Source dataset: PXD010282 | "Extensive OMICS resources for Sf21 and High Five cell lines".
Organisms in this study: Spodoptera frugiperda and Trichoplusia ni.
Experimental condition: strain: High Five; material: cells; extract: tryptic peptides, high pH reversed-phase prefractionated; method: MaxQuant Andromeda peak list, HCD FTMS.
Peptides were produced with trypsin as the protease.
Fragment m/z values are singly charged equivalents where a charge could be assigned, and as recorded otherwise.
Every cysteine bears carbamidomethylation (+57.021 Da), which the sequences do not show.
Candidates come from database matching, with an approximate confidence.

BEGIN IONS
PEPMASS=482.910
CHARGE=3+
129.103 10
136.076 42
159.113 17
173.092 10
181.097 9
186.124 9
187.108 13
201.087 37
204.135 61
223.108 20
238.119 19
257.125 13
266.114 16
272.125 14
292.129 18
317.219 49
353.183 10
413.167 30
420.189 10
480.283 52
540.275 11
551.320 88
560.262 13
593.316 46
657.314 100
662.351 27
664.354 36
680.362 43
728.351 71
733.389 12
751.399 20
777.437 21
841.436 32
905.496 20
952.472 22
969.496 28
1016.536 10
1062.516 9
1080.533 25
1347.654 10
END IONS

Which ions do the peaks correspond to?
mz,ion
560.262,y4
657.314,y5
728.351,y6
841.436,y7
969.496,y8
1347.654,y11
187.108,b2
272.125,y4-NH3++
593.316,y5-CH4SO
664.354,y6-CH4SO
777.437,y7-CH4SO
905.496,y8-CH4SO
952.472,y8-NH3
1080.533,y9-NH3
540.275,y9-H2O++
159.113,a2
420.189,int(YQQ)
136.076,imm(Y)

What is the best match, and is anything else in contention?
VSYQQIAPHM(+15.99)TR (99%)

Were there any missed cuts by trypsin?
None were missed.

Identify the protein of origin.
DnaJ homolog subfamily A member 2 (SFRICE015690.2, A0A2H1W8L9, Spodoptera frugiperda), residues 164 to 175 (not unique: other genes encoding it, 1).